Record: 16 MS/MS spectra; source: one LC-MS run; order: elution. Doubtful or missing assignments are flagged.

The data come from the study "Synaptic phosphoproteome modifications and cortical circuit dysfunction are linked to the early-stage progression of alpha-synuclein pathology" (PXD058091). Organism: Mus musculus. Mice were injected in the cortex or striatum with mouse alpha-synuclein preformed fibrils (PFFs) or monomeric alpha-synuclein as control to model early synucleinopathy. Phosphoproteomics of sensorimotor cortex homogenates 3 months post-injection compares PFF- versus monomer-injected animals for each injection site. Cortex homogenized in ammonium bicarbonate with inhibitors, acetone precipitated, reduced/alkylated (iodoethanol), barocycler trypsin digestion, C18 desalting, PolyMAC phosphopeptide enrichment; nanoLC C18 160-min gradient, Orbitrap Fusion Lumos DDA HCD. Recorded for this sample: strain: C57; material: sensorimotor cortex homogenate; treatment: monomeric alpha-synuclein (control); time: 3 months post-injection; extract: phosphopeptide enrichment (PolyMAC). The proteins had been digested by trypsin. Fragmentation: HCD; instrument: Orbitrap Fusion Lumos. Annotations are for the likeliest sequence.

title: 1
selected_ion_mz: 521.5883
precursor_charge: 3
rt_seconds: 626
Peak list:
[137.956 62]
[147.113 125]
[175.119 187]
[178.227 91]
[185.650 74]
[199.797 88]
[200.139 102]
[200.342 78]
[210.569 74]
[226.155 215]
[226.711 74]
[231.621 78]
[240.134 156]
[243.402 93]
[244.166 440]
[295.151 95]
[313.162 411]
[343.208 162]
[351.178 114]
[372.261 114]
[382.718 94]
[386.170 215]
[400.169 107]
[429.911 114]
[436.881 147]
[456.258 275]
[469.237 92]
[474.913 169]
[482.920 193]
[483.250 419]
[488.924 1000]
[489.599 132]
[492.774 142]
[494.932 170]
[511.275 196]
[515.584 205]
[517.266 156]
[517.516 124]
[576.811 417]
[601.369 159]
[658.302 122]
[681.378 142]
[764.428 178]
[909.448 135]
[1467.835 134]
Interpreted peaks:
p-H3PO4+++ 488.924
y2 244.166
y10++ 576.811
b3-H3PO4 313.162
y2-H2O 226.155
p-H2O+++ 515.584
y6 764.428
y5 601.369
y1 147.113
b7-H3PO4++ 351.178
y3 372.261
b7++ 400.169
y6++ 382.718
Shortlist:
* RSS(ph)PPGHYTQKPK - 0.85
* RS(ph)SPPGHYTQKPK - 0.15
Positional isomers that this scan does not fully resolve.
Modified residues: phosphorylation on S3
Calculated mass: 1561.7402 Da
Bonds covered: 6 of 12
Precursor neutral mass: 1561.743 Da

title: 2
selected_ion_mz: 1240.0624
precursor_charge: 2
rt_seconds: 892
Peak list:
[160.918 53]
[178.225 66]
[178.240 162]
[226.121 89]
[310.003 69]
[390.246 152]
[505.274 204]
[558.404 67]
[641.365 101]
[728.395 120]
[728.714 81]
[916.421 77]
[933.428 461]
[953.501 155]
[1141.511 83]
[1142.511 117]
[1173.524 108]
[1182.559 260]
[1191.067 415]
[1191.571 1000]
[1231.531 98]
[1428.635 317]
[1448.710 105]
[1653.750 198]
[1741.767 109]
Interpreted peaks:
p-H3PO4++ M+1 1191.571
y8 933.428
p-H3PO4++ 1191.067
y14-H3PO4 1428.635
y4 505.274
y16-H3PO4 1653.750
b10 953.501
y3 390.246
b8 728.395
y11-H3PO4 1173.524
b16-H3PO4 1448.710
b7 641.365
int(PQ) 226.121
Shortlist:
* KLAAGAESPQPASGNS(ph)PSEDDRSK - 0.85
Modified residues: phosphorylation on S16
Calculated mass: 2478.1024 Da
Bonds covered: 6 of 23
Precursor neutral mass: 2478.110 Da

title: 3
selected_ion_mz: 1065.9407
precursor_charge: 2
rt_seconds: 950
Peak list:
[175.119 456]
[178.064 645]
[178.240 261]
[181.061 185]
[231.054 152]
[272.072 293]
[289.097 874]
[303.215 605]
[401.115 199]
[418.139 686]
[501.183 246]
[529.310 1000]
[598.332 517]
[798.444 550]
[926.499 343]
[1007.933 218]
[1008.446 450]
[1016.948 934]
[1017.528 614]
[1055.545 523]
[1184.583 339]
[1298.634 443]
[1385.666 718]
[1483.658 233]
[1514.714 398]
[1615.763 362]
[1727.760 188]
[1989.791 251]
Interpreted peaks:
y4 529.310
p-H3PO4++ 1016.948
b2 289.097
y12-H3PO4 1385.666
b3 418.139
y2 303.215
y7-H3PO4 798.444
y9-H3PO4 1055.545
y5-H3PO4 598.332
y1 175.119
y11-H3PO4 1298.634
y13-H3PO4 1514.714
y14-H3PO4 1615.763
y8-H3PO4 926.499
y10-H3PO4 1184.583
b2-NH3 272.072
b3-NH3 401.115
Shortlist:
* C(cam)QETESNEEQSIS(ph)PEKR - 0.99
Modified residues: carbamidomethylation on C1 and phosphorylation on S13
Calculated mass: 2129.8573 Da
Bonds covered: 5 of 16
Precursor neutral mass: 2129.867 Da

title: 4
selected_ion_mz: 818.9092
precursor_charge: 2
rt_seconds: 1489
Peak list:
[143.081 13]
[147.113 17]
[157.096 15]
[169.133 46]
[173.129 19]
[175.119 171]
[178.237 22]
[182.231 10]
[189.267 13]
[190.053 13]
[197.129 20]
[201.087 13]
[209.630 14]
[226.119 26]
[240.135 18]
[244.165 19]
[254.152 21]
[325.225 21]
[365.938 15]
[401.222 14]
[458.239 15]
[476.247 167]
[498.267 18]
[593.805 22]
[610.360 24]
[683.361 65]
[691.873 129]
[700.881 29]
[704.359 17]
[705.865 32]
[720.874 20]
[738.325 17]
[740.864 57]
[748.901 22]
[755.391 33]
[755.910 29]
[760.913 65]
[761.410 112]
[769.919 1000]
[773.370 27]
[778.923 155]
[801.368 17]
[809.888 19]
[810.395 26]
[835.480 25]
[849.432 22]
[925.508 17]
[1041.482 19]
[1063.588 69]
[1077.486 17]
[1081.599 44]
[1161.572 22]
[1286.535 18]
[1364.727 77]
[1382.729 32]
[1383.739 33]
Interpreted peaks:
p-H3PO4++ 769.919
y1 175.119
y4 476.247
y12-H3PO4++ 691.873
b13-H3PO4 1364.727
b10-H3PO4 1063.588
y12++ 740.864
int(VP-CO) 169.133
y12-H3PO4 M+1 1383.739
y12-H3PO4 1382.729
y7-H3PO4 773.370
p-NH3++ 810.395
b8-H3PO4 835.480
b6 610.360
b10 1161.572
y10-H3PO4++ 593.805
b3 254.152
int(PVK) 325.225
int(VP) 197.129
y6 704.359
y4-H2O 458.239
b2 157.096
Shortlist:
* GVPVKERS(ph)LDSVDR - 0.99
Modified residues: phosphorylation on S8
Calculated mass: 1635.7981 Da
Bonds covered: 6 of 13
Precursor neutral mass: 1635.804 Da

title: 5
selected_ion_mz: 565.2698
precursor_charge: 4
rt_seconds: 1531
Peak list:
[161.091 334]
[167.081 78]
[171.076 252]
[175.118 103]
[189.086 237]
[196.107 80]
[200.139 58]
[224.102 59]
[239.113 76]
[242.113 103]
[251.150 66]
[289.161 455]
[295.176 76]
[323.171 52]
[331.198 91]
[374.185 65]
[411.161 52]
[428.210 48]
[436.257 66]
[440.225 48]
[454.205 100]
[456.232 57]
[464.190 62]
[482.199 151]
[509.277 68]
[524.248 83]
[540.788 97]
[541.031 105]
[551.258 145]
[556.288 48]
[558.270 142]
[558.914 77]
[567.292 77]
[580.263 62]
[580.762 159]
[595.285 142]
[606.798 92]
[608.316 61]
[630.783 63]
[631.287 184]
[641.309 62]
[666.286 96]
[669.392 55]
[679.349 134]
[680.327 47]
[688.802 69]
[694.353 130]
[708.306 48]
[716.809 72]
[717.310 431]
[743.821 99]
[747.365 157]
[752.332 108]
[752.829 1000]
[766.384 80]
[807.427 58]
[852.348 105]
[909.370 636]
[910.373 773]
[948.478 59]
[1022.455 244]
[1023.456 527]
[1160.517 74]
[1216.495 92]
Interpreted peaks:
y7 747.365
y11++ 558.270
b7 679.349
y1 175.118
y12++ 606.798
b8 766.384
y7++ 374.185
y13-H3PO4++ 641.309
b6 608.316
y4 456.232
b4 440.225
Shortlist:
* RPDAPAASLS(ph)PPAAEPGHSGHR - 0.90
Modified residues: phosphorylation on S10
Calculated mass: 2257.0389 Da
Bonds covered: 9 of 21
Precursor neutral mass: 2257.050 Da

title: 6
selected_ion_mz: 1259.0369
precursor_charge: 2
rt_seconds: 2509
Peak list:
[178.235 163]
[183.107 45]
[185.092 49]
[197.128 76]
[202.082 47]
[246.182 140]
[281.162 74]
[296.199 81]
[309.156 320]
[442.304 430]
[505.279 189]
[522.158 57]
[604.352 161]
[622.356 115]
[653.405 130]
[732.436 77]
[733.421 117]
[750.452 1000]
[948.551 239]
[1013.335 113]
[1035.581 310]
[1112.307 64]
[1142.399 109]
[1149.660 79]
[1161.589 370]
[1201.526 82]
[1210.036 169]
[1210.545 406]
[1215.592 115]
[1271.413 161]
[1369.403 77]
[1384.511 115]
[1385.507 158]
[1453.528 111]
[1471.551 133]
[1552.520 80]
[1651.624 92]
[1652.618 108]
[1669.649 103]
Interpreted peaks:
y7 750.452
y4 442.304
p-H3PO4++ M+1 1210.545
int(PPN) 309.156
y10 1035.581
y9 948.551
int(PPNPV) 505.279
p-H3PO4++ 1210.036
b11-H3PO4 1271.413
b12-H3PO4 M+1 1385.507
y2 246.182
b13-H3PO4 1471.551
y6 653.405
y7-NH3 733.421
b12-H3PO4 1384.511
b9-H3PO4 1013.335
b10-H3PO4 1142.399
b15-H3PO4 1669.649
int(PVV) 296.199
b11 1369.403
int(PV) 197.128
int(SP) 185.092
b2 202.082
Shortlist:
* SNS(ph)QC(cam)DSHDEEISPTPPNPVVK - 0.40
* SNSQC(cam)DS(ph)HDEEISPTPPNPVVK - 0.40
* S(ph)NSQC(cam)DSHDEEISPTPPNPVVK - 0.10
Positional isomers that this scan does not fully resolve.
Precursor neutral mass: 2516.059 Da

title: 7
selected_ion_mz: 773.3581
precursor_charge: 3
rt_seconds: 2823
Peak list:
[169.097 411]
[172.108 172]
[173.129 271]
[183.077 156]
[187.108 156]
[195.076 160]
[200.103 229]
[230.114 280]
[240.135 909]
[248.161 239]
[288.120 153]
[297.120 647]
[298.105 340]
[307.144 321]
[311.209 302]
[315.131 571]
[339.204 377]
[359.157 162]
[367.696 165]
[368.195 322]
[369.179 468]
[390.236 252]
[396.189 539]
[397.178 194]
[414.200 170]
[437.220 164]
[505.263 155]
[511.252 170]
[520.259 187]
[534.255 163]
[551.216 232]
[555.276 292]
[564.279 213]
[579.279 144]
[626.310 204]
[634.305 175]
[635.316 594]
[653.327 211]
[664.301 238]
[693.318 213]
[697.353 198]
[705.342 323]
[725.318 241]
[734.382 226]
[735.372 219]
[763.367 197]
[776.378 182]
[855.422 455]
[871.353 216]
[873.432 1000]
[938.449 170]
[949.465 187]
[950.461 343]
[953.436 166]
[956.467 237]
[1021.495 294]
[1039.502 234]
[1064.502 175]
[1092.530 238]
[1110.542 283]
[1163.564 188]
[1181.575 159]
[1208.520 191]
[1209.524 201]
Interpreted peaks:
b10-H2O 950.461
b11-H2O 1021.495
b11 1039.502
b8-H2O 734.382
b8-NH3 735.372
b5 511.252
Shortlist:
* IDGPQGLASEAC(cam)SWGPELSMGR - 0.60
Precursor neutral mass: 2317.052 Da

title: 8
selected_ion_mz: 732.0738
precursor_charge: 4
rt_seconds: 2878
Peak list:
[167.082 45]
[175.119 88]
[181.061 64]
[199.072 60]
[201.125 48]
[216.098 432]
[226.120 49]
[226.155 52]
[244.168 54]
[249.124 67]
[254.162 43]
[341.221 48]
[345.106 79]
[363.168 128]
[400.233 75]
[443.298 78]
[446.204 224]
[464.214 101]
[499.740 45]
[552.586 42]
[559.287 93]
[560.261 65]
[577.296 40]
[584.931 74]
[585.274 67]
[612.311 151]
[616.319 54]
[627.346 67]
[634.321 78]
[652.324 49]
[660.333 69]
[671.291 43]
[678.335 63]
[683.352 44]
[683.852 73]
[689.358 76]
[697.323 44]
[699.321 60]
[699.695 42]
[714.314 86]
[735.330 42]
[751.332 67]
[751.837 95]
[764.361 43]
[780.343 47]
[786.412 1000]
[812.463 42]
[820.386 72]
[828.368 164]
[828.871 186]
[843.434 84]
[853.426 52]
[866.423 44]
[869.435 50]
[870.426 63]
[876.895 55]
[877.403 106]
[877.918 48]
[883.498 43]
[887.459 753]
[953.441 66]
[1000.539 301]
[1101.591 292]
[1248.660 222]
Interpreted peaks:
y14++ M+1 828.871
y14++ 828.368
y15++ M+1 877.403
y12++ M+1 751.837
y1 175.119
y3 400.233
y15+++ 584.931
y12++ 751.332
y4 560.261
y15++ 876.895
b2 226.155
y5 697.323
y14+++ 552.586
Shortlist:
* KPPAFYNSTS(ph)PPGPQFEESSHC(cam)PQR - 0.40
* KPPAFY(ph)NSTSPPGPQFEESSHC(cam)PQR - 0.25
* KPPAFYNS(ph)TSPPGPQFEESSHC(cam)PQR - 0.15
* KPPAFYNST(ph)SPPGPQFEESSHC(cam)PQR - 0.05
Positional isomers that this scan does not fully resolve.
Precursor neutral mass: 2924.266 Da

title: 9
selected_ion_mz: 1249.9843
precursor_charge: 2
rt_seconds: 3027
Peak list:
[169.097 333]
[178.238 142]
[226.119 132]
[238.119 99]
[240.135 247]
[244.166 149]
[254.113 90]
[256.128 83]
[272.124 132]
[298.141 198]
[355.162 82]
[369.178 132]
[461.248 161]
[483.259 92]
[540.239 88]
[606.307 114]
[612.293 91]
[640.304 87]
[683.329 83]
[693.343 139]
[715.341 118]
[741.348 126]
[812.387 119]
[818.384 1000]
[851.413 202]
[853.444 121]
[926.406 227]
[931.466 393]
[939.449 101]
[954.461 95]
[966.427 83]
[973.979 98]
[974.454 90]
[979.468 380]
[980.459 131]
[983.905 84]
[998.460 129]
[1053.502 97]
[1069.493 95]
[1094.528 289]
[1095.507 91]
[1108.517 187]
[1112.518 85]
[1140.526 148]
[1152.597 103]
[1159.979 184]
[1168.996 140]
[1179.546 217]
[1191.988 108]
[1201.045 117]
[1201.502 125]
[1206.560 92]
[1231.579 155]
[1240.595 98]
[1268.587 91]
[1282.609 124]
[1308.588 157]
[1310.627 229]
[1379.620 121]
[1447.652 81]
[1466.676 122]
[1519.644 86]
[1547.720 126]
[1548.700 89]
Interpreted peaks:
y7 818.384
y8 931.466
y9 1094.528
y16-H3PO4++ 926.406
y4 461.248
y10 1231.579
y12-H2O++ 715.341
y17-H3PO4++ 983.905
y12 1447.652
Shortlist:
* EM(ox)GTDGYS(ph)DSEHYLPMEGQTR - 0.65
* EM(ox)GTDGYSDS(ph)EHYLPMEGQTR - 0.15
Positional isomers that this scan does not fully resolve.
Precursor neutral mass: 2497.954 Da

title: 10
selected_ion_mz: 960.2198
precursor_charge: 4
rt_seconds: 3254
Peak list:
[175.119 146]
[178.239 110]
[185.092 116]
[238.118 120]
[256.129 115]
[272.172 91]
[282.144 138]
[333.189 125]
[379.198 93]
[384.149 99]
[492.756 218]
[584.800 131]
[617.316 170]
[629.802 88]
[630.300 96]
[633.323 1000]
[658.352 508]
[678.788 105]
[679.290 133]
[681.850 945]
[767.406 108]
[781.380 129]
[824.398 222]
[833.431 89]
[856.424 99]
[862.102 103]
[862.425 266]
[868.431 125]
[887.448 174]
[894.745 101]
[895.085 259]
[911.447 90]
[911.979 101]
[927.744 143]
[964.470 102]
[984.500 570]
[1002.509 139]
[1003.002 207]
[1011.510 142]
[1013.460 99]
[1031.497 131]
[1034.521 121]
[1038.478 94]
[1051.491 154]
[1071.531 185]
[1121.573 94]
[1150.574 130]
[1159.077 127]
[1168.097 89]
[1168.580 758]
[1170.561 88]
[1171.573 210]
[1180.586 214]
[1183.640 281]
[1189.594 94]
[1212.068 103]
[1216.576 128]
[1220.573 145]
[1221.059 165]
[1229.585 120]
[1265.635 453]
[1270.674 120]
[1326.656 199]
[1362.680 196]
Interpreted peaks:
y14++ 633.323
y15++ 681.850
y13 1168.580
y11 984.500
y14 1265.635
b9 824.398
y11++ 492.756
b12 1171.573
y15 1362.680
y12 1071.531
y10 887.448
y6 617.316
b21-H2O++ 1051.491
y1 175.119
b21-H3PO4++ 1011.510
int(PPS) 282.144
y13++ 584.800
y13-H2O 1150.574
b11 1034.521
int(GTP-H2O) 238.118
b25-H2O++ 1229.585
int(SP) 185.092
int(GTP) 256.129
b25-H3PO4++ 1189.594
int(PPPS) 379.198
b17-H3PO4++ 833.431
Shortlist:
* SSGGTPLHSPLHTPRAS(ph)PTGTPGTTPPPSPGGGVGGAAWR - 0.55
* SSGGTPLHSPLHT(ph)PRASPTGTPGTTPPPSPGGGVGGAAWR - 0.25
Positional isomers that this scan does not fully resolve.
Precursor neutral mass: 3836.850 Da

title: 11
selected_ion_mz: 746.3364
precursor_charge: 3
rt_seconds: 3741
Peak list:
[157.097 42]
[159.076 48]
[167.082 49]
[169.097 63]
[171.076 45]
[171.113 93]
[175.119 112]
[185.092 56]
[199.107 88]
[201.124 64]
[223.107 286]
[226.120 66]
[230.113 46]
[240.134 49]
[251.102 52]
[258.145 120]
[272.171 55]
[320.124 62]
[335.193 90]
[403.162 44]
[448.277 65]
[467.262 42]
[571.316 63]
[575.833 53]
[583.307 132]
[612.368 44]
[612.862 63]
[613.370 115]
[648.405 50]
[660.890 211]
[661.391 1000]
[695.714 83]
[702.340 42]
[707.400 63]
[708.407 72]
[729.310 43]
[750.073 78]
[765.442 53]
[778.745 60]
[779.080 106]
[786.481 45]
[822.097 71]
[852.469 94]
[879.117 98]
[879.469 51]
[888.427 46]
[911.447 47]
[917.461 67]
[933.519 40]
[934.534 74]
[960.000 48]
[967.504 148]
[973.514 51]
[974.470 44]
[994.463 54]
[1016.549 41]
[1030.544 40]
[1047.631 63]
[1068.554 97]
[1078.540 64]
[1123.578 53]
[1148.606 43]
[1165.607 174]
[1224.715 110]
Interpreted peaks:
y11 1165.607
y9 967.504
y11++ 583.307
y10 1068.554
y8 852.469
y3 335.193
y4 448.277
b3 230.113
Shortlist:
* AASADS(ph)TTEGTPTDGFTVLSTK - 0.25
* AASADSTTEGT(ph)PTDGFTVLSTK - 0.25
* AASADSTT(ph)EGTPTDGFTVLSTK - 0.15
* AASADST(ph)TEGTPTDGFTVLSTK - 0.15
Positional isomers that this scan does not fully resolve.
Precursor neutral mass: 2235.987 Da

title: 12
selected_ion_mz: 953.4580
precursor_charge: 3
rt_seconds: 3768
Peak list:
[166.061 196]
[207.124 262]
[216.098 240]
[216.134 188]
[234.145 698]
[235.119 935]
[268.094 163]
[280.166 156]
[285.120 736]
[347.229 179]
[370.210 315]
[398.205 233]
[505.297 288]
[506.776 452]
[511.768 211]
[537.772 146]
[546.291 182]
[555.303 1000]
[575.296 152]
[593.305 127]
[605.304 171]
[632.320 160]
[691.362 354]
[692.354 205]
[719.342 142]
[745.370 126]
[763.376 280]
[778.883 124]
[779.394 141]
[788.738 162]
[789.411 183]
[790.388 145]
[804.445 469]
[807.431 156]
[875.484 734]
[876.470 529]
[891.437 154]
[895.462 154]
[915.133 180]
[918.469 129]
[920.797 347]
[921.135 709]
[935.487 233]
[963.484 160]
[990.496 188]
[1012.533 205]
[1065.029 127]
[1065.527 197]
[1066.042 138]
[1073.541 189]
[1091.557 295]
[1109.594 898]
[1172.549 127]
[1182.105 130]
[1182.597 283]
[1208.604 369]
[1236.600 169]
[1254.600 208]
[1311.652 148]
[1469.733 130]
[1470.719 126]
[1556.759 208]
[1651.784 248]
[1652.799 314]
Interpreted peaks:
y11++ 555.303
int(PH) 235.119
y11 1109.594
b3-H3PO4 285.120
y9 875.484
p-H3PO4+++ M+1 921.135
y2 234.145
y8 804.445
y10++ 506.776
y7 691.362
p-H3PO4+++ 920.797
y17-NH3 1652.799
b11-H3PO4 1091.557
y5 505.297
y24++ M+1 1182.597
int(PH-CO) 207.124
b17-H3PO4 1651.784
b2 216.098
y19++ 935.487
b4-H3PO4 398.205
y16 1556.759
y10 1012.533
y22++ M+1 1065.527
b10-H3PO4 990.496
y2-H2O 216.134
y11-H2O++ 546.291
y3 347.229
int(PHALAD) 605.304
b6-H3PO4 632.320
b9-H3PO4 891.437
y13 1311.652
b8-H3PO4 790.388
b7-H3PO4 719.342
y15 1469.733
y24++ 1182.105
y22++ 1065.029
int(PHSATV) 593.305
y16++ 778.883
Shortlist:
* SQS(ph)LPHSATVTLSGTSDPHALADSALSK - 0.85
* S(ph)QSLPHSATVTLSGTSDPHALADSALSK - 0.10
Positional isomers that this scan does not fully resolve.
Modified residues: phosphorylation on S3
Calculated mass: 2857.3495 Da
Bonds covered: 15 of 27
Precursor neutral mass: 2857.352 Da

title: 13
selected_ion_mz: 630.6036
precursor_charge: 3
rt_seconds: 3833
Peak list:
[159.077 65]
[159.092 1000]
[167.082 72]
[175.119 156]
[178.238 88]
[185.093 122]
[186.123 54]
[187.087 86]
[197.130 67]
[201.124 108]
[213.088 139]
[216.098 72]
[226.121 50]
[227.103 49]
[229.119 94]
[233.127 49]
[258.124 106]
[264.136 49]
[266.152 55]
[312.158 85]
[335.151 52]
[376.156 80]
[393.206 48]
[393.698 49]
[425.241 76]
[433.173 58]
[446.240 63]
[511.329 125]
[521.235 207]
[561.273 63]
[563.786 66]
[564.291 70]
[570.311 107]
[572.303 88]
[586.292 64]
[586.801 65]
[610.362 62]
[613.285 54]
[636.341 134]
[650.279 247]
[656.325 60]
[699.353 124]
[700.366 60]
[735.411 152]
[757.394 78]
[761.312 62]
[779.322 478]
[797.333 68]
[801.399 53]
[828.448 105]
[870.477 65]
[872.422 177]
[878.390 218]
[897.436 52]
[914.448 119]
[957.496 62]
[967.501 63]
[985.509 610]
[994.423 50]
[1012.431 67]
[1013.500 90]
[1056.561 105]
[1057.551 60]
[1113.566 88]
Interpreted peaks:
imm(W) 159.092
y5 779.322
y4 650.279
y6 878.390
y3 521.235
y1 175.119
b6-H3PO4 699.353
b8-H3PO4 914.448
int(VE-CO) 201.124
b5-H3PO4 570.311
int(VE) 229.119
int(SQ) 216.098
b6 797.333
b8 1012.431
y5-H2O 761.312
y2 335.151
b8-H2O 994.423
b7-H3PO4++ 393.698
Shortlist:
* KLQS(ph)MESQVEEWC(cam)R - 0.98
Modified residues: phosphorylation on S4 and carbamidomethylation on C13
Calculated mass: 1888.7849 Da
Bonds covered: 7 of 13
Precursor neutral mass: 1888.789 Da

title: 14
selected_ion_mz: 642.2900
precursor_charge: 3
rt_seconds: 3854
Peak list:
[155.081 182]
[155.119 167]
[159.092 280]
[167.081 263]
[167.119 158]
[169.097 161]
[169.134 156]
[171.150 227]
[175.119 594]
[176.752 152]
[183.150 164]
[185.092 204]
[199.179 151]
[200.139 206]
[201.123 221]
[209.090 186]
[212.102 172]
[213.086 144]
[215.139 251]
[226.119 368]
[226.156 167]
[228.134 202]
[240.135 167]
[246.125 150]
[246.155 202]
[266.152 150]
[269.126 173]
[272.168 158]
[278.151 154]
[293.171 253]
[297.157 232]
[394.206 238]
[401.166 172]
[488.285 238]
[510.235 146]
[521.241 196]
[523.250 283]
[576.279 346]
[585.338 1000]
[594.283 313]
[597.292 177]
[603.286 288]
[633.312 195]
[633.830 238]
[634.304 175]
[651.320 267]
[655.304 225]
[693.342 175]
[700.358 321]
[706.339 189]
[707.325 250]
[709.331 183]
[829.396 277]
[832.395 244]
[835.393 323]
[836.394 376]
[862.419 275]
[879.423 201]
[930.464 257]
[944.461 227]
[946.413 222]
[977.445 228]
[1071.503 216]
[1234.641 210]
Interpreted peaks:
y5 585.338
y1 175.119
y6 700.358
y7 829.396
y8 930.464
y5++ 293.171
y4 488.285
b8-H3PO4 655.304
y2 246.155
y9-H2O++ 521.241
Shortlist:
* SSGSLS(ph)PGLETEDPLEAR - 0.60
* S(ph)SGSLSPGLETEDPLEAR - 0.15
* SSGS(ph)LSPGLETEDPLEAR - 0.10
* SS(ph)GSLSPGLETEDPLEAR - 0.05
Positional isomers that this scan does not fully resolve.
Precursor neutral mass: 1923.848 Da

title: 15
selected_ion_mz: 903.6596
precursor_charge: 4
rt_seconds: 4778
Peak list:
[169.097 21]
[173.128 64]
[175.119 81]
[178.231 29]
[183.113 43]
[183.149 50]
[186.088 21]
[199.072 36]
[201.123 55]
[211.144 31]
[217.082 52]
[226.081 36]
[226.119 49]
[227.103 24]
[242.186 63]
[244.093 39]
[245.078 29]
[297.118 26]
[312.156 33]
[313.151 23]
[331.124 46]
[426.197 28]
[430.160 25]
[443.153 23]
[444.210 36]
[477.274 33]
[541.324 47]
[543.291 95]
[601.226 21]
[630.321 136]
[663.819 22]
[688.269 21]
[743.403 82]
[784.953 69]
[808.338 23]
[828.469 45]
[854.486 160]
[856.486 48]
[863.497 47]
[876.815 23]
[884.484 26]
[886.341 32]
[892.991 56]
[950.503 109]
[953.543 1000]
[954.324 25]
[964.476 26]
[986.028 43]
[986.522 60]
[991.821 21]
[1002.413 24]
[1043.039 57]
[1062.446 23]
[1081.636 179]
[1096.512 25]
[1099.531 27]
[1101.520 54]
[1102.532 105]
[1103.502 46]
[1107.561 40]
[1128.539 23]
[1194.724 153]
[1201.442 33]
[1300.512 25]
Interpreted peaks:
y9 953.543
y10 1081.636
y11 1194.724
y6 630.321
y18++ 950.503
y5 543.291
y7 743.403
y1 175.119
y15++ 784.953
a2 173.128
int(LK) 242.186
y19++ M+1 986.522
y20++ 1043.039
y17++ 892.991
b2 201.123
int(SE) 217.082
int(PL-CO) 183.149
y8 856.486
y10++ 541.324
int(SEN) 331.124
y16++ 828.469
b2-H2O 183.113
y19++ 986.028
y21++ 1107.561
int(EN) 244.093
b4 444.210
int(EN-H2O) 226.081
int(SE-H2O) 199.072
b10-H3PO4 1201.442
b3-H2O 312.156
y9++ 477.274
int(PL) 211.144
int(DE) 245.078
b4-H2O 426.197
y17-NH3++ 884.484
b11-H3PO4 1300.512
int(NA) 186.088
b10-H3PO4++ 601.226
int(PA) 169.097
Shortlist:
* ISENYS(ph)DKS(ph)DVENADESSSSILKPLISPAAER - 0.55
* ISENY(ph)SDKS(ph)DVENADESSSSILKPLISPAAER - 0.20
* ISENY(ph)S(ph)DKSDVENADESSSSILKPLISPAAER - 0.15
Positional isomers that this scan does not fully resolve.
Precursor neutral mass: 3610.609 Da

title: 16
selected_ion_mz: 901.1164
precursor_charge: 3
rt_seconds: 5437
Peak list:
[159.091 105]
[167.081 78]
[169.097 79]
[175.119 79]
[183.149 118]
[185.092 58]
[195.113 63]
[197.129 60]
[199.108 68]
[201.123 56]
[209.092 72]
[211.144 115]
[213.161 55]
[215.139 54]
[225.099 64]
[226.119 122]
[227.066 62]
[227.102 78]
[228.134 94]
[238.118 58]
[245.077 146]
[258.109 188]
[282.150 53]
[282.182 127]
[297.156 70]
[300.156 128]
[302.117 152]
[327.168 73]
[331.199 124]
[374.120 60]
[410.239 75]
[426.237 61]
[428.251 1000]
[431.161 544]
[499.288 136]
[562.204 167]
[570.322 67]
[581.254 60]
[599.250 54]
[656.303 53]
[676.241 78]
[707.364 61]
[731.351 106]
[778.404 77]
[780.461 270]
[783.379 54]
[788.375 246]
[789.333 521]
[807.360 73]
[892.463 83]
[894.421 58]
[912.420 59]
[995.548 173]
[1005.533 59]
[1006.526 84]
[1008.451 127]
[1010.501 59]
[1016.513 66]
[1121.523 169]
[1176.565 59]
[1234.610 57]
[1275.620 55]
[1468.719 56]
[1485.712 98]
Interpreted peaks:
y4 428.251
y8 780.461
y10 995.548
b10 1121.523
y5 499.288
b9 1008.451
int(PLA) 282.182
y3 331.199
y4-H2O 410.239
b4-H3PO4 327.168
y6 570.322
b5-H3PO4 426.237
int(EDE) 374.120
b11 1234.610
Shortlist:
* VASS(ph)VEQLNIIEDEVSQPLAAPPSK - 0.50
* VAS(ph)SVEQLNIIEDEVSQPLAAPPSK - 0.35
Positional isomers that this scan does not fully resolve.
Precursor neutral mass: 2700.327 Da